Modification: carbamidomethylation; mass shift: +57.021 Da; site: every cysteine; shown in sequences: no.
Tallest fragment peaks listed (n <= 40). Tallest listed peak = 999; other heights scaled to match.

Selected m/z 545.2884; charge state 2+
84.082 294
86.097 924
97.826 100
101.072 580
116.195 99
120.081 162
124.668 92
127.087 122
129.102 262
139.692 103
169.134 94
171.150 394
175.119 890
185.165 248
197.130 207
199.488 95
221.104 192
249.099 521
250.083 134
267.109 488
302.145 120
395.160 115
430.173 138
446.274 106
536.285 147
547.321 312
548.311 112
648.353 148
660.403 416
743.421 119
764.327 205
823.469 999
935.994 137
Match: EHYLTAVTR
Confidence: confident
Modifications: none; Formula: C48H76N14O15; Calculated mass: 1088.5615 Da; Matched intensity: 54%; Stretches of unproven order: E1-H2, A6-T8
Marked peaks:
mz,ion
86.097,L/I immonium
175.119,y1
249.099,b2-18
267.109,b2
430.173,b3
446.274,y4
536.285,prec-18(2+)
547.321,y5
660.403,y6
823.469,y7

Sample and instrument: Taxonomy: Pseudomonas aeruginosa BWHPSA046. Sample conditions: strain: PAO1; material: total cell lysate; extract: streptavidin enrichment of desthiobiotin-clicked proteins. Digest: trypsin. MS instrument: Q Exactive Plus. Where isotope peaks gave a fragment's charge, it was converted to its singly charged m/z.